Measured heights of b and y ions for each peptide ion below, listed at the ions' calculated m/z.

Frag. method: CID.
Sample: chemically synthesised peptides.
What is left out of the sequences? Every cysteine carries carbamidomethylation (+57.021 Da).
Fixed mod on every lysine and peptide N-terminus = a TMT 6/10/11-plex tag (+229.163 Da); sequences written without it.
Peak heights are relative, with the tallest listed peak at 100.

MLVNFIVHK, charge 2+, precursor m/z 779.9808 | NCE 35
* {1198.751, 31} (y8)
* {1183.686, 34} (b8)
* {1085.667, 47} (y7)
* {1046.627, 95} (b7)
* {986.598, 77} (y6)
* {947.559, 81} (b6)
* {872.556, 31} (y5)
* {834.474, 72} (b5)
* {725.487, 46} (y4)
* {687.406, 48} (b4)
* {612.403, 75} (y3)
* {599.879, 3} (y8^2)
* {592.347, 2} (b8^2)
* {573.363, 57} (b3)
* {543.337, 2} (y7^2)
* {513.335, 100} (y2)
* {493.803, 2} (y6^2)
* {474.295, 65} (b2)
* {376.276, 72} (y1)
* {361.211, 46} (b1)

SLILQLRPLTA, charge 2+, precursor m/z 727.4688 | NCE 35
* {1263.835, 1} (b9)
* {1053.698, 11} (b7)
* {1024.651, 13} (y9)
* {911.567, 30} (y8)
* {897.597, 17} (b6)
* {798.483, 18} (y7)
* {784.513, 35} (b5)
* {682.945, 100} (b10^2)
* {670.425, 35} (y6)
* {656.454, 58} (b4)
* {632.421, 18} (b9^2)
* {575.879, 14} (b8^2)
* {569.371, 5} (y10^2)
* {557.341, 14} (y5)
* {543.370, 25} (b3)
* {527.353, 59} (b7^2)
* {512.829, 3} (y9^2)
* {456.287, 2} (y8^2)
* {430.286, 20} (b2)
* {401.239, 7} (y4)
* {399.745, 2} (y7^2)

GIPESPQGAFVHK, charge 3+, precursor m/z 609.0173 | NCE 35
* {1312.710, 10} (b11)
* {1213.641, 9} (b10)
* {1066.573, 15} (b9)
* {1015.589, 2} (y7)
* {995.536, 4} (b8)
* {938.514, 8} (b7)
* {887.530, 9} (y6)
* {830.509, 5} (y5)
* {769.930, 3} (y12^2)
* {759.471, 22} (y4)
* {725.388, 23} (b12^2)
* {713.403, 71} (b5)
* {626.371, 27} (b4)
* {612.403, 2} (y3)
* {556.824, 27} (y8^2)
* {513.335, 100} (y2)
* {508.298, 2} (y7^2)
* {497.328, 4} (b3)
* {444.269, 10} (y6^2)
* {415.758, 6} (y5^2)
* {400.276, 36} (b2)
* {380.239, 13} (y4^2)
* {376.276, 49} (y1)
* {306.705, 9} (y3^2)
* {287.192, 5} (b1)
* {257.171, 24} (y2^2)

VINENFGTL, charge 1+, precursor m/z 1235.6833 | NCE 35
* {1104.589, 92} (b8)
* {1003.541, 59} (b7)
* {946.520, 100} (b6)
* {907.452, 4} (y8)
* {799.451, 93} (b5)
* {685.408, 61} (b4)
* {556.366, 29} (b3)
* {442.323, 23} (b2)

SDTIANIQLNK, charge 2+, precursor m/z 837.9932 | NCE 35
* {1358.784, 11} (y10)
* {1299.711, 22} (b10)
* {1243.757, 81} (y9)
* {1185.668, 31} (b9)
* {1142.709, 27} (y8)
* {1072.584, 50} (b8)
* {1029.625, 100} (y7)
* {958.588, 64} (y6)
* {944.525, 64} (b7)
* {844.545, 17} (y5)
* {831.441, 13} (b6)
* {731.461, 72} (y4)
* {717.398, 58} (b5)
* {646.361, 60} (b4)
* {603.403, 51} (y3)
* {533.277, 43} (b3)
* {515.316, 7} (y7^2)
* {490.319, 43} (y2)
* {432.229, 91} (b2)
* {376.276, 24} (y1)
* {317.202, 10} (b1)

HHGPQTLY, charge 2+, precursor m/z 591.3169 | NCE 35
* {815.405, 20} (y7)
* {786.421, 10} (b5)
* {678.346, 12} (y6)
* {621.324, 12} (y5)
* {561.310, 28} (b3)
* {504.288, 50} (b2)
* {500.780, 100} (b7^2)
* {444.238, 40} (b6^2)
* {393.714, 42} (b5^2)
* {367.229, 22} (b1)
* {329.685, 2} (b4^2)

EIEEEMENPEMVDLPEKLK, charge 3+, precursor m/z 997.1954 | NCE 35
* {1917.866, 5} (b14)
* {1804.782, 20} (b13)
* {1757.028, 4} (y11)
* {1689.755, 3} (b12)
* {1590.687, 3} (b11)
* {1530.933, 5} (y9)
* {1459.646, 9} (b10)
* {1399.892, 12} (y8)
* {1330.603, 1} (b9)
* {1316.187, 9} (y18^2)
* {1307.655, 6} (b18^2)
* {1300.824, 26} (y7)
* {1259.645, 8} (y17^2)
* {1251.113, 12} (b17^2)
* {1233.551, 72} (b8)
* {1195.123, 5} (y16^2)
* {1185.797, 22} (y6)
* {1130.602, 9} (y15^2)
* {1119.508, 39} (b7)
* {1072.713, 92} (y5)
* {1066.081, 11} (y14^2)
* {975.660, 22} (y4)
* {936.039, 18} (y12^2)
* {879.018, 25} (y11^2)
* {859.425, 43} (b5)
* {846.618, 9} (y3)
* {830.491, 3} (y10^2)
* {765.970, 14} (y9^2)
* {730.382, 17} (b4)
* {700.450, 7} (y8^2)
* {650.916, 13} (y7^2)
* {601.339, 12} (b3)
* {593.402, 100} (y6^2)
* {536.860, 24} (y5^2)
* {489.360, 7} (y2)
* {488.334, 3} (y4^2)
* {472.297, 8} (b2)
* {423.812, 9} (y3^2)
* {376.276, 11} (y1)
* {359.213, 9} (b1)

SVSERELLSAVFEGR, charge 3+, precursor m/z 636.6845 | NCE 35
* {1400.795, 2} (b11)
* {1301.726, 1} (b10)
* {1120.600, 5} (y10)
* {991.557, 6} (y9)
* {878.473, 21} (y8)
* {867.467, 9} (b14^2)
* {838.956, 100} (b13^2)
* {796.426, 6} (y14^2)
* {774.435, 34} (b12^2)
* {765.389, 22} (y7)
* {746.891, 3} (y13^2)
* {703.375, 1} (y12^2)
* {700.901, 47} (b11^2)
* {678.357, 8} (y6)
* {651.367, 28} (b10^2)
* {615.848, 8} (b9^2)
* {607.320, 8} (y5)
* {572.332, 6} (b8^2)
* {515.790, 3} (b7^2)
* {508.251, 7} (y4)
* {503.303, 6} (b3)
* {459.248, 7} (b6^2)
* {416.271, 4} (b2)
* {394.727, 10} (b5^2)
* {361.183, 1} (y3)
* {317.202, 2} (b1)
* {232.140, 18} (y2)

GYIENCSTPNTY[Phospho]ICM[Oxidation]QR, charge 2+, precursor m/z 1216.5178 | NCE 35
* {1982.823, 6} (b14)
* {1869.697, 3} (y14)
* {1822.792, 8} (b13)
* {1740.654, 10} (y13)
* {1709.708, 9} (b12)
* {1626.611, 3} (y12)
* {1466.678, 15} (b11)
* {1379.548, 15} (y10)
* {1365.631, 12} (b10)
* {1278.501, 78} (y9)
* {1251.588, 3} (b9)
* {1181.448, 14} (y8)
* {1154.535, 100} (b8)
* {1073.426, 2} (y16^2)
* {1067.405, 10} (y7)
* {1053.487, 24} (b7)
* {966.455, 37} (b6)
* {806.425, 21} (b5)
* {723.328, 5} (y5)
* {692.382, 30} (b4)
* {690.278, 2} (y10^2)
* {610.244, 5} (y4)
* {563.339, 16} (b3)
* {450.255, 17} (b2)

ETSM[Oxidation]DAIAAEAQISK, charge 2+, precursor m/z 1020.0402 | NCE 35
* {1264.593, 25} (b10)
* {1230.725, 100} (y10)
* {1159.688, 25} (y9)
* {1135.550, 12} (b9)
* {1064.513, 25} (b8)
* {1046.604, 62} (y8)
* {993.476, 38} (b7)
* {975.567, 50} (y7)
* {904.530, 25} (y6)
* {880.392, 12} (b6)
* {809.355, 50} (b5)
* {775.488, 50} (y5)
* {704.450, 12} (y4)
* {576.392, 12} (y3)
* {463.308, 38} (y2)
* {376.276, 12} (y1)